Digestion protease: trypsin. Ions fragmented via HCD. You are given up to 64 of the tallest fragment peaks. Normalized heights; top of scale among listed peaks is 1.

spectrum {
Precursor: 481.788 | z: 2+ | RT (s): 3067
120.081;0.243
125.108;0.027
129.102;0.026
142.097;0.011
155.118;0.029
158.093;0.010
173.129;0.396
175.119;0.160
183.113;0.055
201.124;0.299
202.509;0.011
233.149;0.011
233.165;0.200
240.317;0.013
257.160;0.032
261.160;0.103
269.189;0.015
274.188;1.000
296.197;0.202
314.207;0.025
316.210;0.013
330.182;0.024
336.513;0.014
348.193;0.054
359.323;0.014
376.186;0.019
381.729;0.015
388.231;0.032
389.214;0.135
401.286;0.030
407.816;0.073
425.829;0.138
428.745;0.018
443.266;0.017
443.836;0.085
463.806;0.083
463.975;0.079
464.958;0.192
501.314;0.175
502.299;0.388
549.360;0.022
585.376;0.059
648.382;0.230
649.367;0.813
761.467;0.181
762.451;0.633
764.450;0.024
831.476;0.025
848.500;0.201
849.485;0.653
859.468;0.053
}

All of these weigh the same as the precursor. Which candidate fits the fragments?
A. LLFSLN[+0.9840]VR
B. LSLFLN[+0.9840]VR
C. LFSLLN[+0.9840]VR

(B)

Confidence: confident
Fragment assignments: {"120.081": "Imm-F", "158.093": "y(1)-NH3", "173.129": "a(2)", "175.119": "y(1)", "183.113": "b(2)-H2O", "201.124": "b(2)", "233.165": "internal-LF-CO", "257.160": "y(2)-NH3", "261.160": "internal-LF", "274.188": "y(2)", "296.197": "b(3)-H2O", "314.207": "b(3)", "330.182": "internal-SLF-H2O", "348.193": "internal-SLF", "376.186": "internal-FLN[+0.9840]", "381.729": "y(6)^2", "389.214": "y(3)", "443.266": "b(4)-H2O", "502.299": "y(4)", "649.367": "y(5)", "762.451": "y(6)", "831.476": "y(7)-H2O", "849.485": "y(7)"}